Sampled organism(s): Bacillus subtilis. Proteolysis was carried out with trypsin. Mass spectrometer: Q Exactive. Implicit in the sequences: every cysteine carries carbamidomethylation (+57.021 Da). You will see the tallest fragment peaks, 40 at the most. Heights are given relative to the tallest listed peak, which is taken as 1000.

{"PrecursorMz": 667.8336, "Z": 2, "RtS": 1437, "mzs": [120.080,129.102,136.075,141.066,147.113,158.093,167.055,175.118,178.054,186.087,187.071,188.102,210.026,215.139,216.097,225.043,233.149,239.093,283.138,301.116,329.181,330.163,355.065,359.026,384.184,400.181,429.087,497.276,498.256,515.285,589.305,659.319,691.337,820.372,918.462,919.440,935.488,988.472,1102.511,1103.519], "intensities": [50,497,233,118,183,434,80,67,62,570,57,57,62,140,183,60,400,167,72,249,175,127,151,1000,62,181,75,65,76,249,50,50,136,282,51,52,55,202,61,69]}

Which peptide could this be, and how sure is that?
NADVKYEPANTL - almost certain, 99%

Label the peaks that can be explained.
136.075 → imm Y
158.093 → a2
186.087 → b2
187.071 → internal-AD
188.102 → internal-NT-CO
215.139 → y2-H2O
216.097 → internal-NT
233.149 → y2
283.138 → internal-PAN
301.116 → b3
329.181 → y3-H2O
330.163 → y3-NH3
400.181 → b4
497.276 → y5-H2O
498.256 → y5-NH3
515.285 → y5
659.319 → p-NH3 2+
691.337 → b6
820.372 → b7
918.462 → y8-NH3
935.488 → y8
988.472 → b9
1102.511 → b10
1103.519 → b10 M+1

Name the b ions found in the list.
b2, b3, b4, b6, b7, b9 and b10.

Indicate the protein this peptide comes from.
Cell wall-associated protease (wprA, P54423), residues 436 to 447.